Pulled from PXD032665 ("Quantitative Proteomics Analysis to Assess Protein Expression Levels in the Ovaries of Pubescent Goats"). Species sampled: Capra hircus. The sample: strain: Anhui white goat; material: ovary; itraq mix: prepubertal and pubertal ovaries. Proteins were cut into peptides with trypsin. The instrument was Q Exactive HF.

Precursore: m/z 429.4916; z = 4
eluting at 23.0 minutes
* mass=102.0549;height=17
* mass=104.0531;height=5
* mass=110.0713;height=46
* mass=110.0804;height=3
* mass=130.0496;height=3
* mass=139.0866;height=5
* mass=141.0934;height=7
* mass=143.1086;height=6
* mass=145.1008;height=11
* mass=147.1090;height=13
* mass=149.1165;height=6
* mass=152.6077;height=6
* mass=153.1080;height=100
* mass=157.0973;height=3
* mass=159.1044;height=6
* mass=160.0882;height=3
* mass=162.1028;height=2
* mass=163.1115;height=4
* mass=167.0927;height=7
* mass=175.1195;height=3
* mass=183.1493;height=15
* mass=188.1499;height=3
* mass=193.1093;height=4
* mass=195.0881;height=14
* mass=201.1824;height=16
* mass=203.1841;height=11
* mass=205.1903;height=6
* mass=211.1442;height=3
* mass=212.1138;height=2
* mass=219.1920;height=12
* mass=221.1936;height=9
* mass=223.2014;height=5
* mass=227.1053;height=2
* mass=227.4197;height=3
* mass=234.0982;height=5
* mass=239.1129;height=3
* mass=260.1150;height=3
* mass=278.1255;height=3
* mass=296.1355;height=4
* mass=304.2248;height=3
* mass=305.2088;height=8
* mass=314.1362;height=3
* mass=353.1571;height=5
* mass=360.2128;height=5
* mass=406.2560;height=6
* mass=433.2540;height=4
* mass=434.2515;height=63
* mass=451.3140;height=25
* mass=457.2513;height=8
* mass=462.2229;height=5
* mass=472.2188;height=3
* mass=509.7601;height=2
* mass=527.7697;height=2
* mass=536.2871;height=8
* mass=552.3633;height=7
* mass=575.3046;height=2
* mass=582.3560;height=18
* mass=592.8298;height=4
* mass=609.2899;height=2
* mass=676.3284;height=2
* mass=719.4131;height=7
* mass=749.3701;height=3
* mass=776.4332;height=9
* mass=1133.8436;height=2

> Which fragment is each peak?
451.31 = y1 +K(+304.21), 582.36 = y2 +M, 719.41 = y3 +H, 360.21 = y3 2+, 776.43 = y4 +G, 457.25 = y5 2+ +H, 536.29 = y7 2+ +GT, 592.83 = y8 2+ +L, 434.25 = b1 +(+304.21)-E, 527.77 = y7-NH3 2+, 406.26 = a1, 278.13 = GTH-H2O internal, 296.14 = GTH internal, 353.16 = GTHG internal, 102.05 = imm E, 104.05 = imm M, 110.07 = imm H, 305.21 = tag ion

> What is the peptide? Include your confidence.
{"(+304.21)-EPLGTHGHMK(+304.21)": 0.99}

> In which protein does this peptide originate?
Pre-rRNA-processing protein TSR1 homolog (TSR1, A0A452FW21), residues 743 to 752.

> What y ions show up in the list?
y1, y2, y3, y4, y5, y7 and y8.